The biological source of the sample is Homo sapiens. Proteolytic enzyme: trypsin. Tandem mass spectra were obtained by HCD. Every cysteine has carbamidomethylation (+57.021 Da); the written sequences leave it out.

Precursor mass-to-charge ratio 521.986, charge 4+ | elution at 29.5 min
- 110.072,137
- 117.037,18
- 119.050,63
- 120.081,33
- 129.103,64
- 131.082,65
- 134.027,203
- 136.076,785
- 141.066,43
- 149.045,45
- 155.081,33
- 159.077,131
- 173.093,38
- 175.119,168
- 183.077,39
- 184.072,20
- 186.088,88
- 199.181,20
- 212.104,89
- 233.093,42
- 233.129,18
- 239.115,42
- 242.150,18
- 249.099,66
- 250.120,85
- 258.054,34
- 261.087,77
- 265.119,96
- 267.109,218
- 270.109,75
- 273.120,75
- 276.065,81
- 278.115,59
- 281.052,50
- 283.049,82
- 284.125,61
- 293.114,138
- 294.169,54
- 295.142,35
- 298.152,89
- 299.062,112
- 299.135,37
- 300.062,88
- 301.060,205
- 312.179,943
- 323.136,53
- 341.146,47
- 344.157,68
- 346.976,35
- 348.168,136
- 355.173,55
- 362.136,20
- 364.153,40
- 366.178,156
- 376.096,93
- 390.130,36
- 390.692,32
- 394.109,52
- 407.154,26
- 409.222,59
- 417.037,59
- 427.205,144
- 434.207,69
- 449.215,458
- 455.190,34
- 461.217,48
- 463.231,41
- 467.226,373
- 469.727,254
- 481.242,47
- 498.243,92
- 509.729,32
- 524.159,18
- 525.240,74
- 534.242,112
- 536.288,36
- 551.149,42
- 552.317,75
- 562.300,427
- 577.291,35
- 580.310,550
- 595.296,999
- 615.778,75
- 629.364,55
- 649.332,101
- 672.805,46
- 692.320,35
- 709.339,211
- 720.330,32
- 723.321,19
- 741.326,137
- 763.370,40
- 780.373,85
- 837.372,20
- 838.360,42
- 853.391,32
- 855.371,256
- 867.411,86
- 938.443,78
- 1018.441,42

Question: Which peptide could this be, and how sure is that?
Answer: HEVTICN[+0.9840]YEASANPADHR, 0.85 / HEVTICNYEASANPADHR via the M+1 peak, 0.15
The 1 Da shift has two readings: isotope or deamidation.

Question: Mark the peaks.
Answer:
y1+: 175.119
y2+: 312.179
y3+: 427.205
y4+: 498.243
y5+: 595.296
y5++: 298.152
y6+: 709.339
y6++: 355.173
y7+: 780.373
y7++: 390.692
y8+: 867.411
y8++: 434.207
y9+: 938.443
y9++: 469.727
y11++: 615.778
b2+: 267.109
b3+: 366.178
b4+: 467.226
b5+: 580.310
b7+: 855.371
b8+: 1018.441
y2-H2O+: 294.169
y5-H2O+: 577.291
y9-NH3++: 461.217
y10-H2O++: 525.240
b2-H2O+: 249.099
b3-H2O+: 348.168
b4-H2O+: 449.215
b5-H2O+: 562.300
a2+: 239.115
a5+: 552.317
int(AS-CO): 131.082
int(AS-H2O): 141.066
int(AS): 159.077
int(AN): 186.088
int(NP): 212.104
int(YE-CO): 265.119
int(SAN): 273.120
int(CN[+0.9840]): 276.065
int(PAD): 284.125
int(YE): 293.114
int(ASAN): 344.157
int(YEA): 364.153
imm. H: 110.072
imm. Y: 136.076

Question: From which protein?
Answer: PITH domain-containing protein 1 (PITHD1, Q9GZP4), residues 182 to 199.

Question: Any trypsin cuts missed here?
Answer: No site was missed.

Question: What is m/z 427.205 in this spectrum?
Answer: The ion y3+ gives the peak at m/z 427.205; it corresponds to the last 3 residues (DHR), charge 1+.